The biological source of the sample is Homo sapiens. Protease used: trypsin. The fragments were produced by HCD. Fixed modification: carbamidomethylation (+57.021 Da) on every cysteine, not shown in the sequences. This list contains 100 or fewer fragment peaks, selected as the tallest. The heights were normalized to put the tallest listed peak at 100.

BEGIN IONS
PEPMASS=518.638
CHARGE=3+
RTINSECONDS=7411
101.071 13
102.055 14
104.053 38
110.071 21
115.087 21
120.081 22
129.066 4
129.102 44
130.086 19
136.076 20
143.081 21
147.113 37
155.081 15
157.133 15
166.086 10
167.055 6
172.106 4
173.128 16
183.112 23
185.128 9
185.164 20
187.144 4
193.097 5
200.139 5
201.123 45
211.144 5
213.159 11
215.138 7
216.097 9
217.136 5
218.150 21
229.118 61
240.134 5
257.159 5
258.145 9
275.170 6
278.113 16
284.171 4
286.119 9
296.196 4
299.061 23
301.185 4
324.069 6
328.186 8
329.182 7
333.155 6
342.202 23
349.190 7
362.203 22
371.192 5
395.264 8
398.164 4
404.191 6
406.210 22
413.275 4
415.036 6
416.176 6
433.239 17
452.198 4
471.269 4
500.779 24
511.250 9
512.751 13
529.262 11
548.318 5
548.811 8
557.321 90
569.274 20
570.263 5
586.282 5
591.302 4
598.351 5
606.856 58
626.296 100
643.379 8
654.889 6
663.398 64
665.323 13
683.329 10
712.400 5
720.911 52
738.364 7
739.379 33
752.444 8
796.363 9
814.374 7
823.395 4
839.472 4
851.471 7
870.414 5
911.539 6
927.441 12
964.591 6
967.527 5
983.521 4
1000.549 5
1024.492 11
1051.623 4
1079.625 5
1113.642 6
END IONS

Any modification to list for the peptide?
No, none.

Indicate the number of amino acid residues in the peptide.
Residue count: 14.

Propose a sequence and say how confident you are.
LDLVISRNPLASQK
Confidence in the match: high, 99%
Other candidates: none

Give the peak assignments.
101.071 imm. Q, 129.102 y1-H2O, 130.086 y1-NH3, 147.113 y1, 201.123 a2, 229.118 b2, 257.159 y2-H2O, 258.145 y2-NH3, 275.170 y2, 328.186 int. DLV, 342.202 b3, 362.203 y3, 413.275 int. LVIS, 433.239 y4, 471.269 int. ISRN, 500.779 y9(2+), 548.318 y10-H2O(2+), 548.811 y10-NH3(2+), 557.321 y10(2+), 606.856 y11(2+), 643.379 y6, 654.889 y12-NH3(2+), 663.398 y12(2+), 712.400 y13-NH3(2+), 720.911 y13(2+), 983.521 y9-NH3, 1000.549 y9, 1113.642 y10

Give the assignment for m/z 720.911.
What appears at m/z 720.911 is y13(2+), namely the last 13 residues (DLVISRNPLASQK), charge 2+.

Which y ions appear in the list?
y1, y2, y3, y4, y6, y9, y10, y11, y12 and y13.

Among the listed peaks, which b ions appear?
b2 and b3.